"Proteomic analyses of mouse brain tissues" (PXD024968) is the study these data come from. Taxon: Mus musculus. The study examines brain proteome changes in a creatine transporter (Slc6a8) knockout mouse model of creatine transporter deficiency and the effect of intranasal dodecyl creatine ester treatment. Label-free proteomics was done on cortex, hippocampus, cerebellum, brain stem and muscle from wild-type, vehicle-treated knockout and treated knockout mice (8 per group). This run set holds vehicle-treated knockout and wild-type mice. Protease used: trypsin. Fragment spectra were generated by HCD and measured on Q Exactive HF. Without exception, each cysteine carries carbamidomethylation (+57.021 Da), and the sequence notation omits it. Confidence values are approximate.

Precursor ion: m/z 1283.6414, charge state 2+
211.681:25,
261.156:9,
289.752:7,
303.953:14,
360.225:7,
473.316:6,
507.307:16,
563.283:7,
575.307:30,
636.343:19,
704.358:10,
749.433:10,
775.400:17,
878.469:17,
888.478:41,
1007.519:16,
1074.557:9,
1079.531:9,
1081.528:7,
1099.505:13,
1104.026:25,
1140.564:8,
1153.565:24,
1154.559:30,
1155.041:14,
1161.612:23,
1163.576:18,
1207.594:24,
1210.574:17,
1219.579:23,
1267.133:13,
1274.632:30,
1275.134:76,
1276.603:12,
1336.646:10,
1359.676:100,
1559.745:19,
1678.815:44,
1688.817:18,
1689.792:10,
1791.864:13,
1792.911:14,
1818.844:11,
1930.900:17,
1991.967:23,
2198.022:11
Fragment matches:
y2+	261.156
y3+	360.225
y5+	575.307
y6+	704.358
y7+	775.400
y8+	888.478
y10+	1074.557
y12+	1359.676
y14+	1559.745
y15+	1688.817
y17+	1930.900
y21++	1219.579
b4+	507.307
b5+	636.343
b6+	749.433
b7+	878.469
b8+	1007.519
b10+	1207.594
b11+	1336.646
b14+	1678.815
b15+	1791.864
b17+	1991.967
b19++	1104.026
b20++	1153.565
b21++	1210.574
y20-NH3++	1154.559
precursor-H2O++	1274.632
precursor-NH3++	1275.134
Peptide candidates: {"KIQHELEEAEERADIAESQVNK": 0.50, "KLQHELEEAEERADIAESQVNK": 0.50}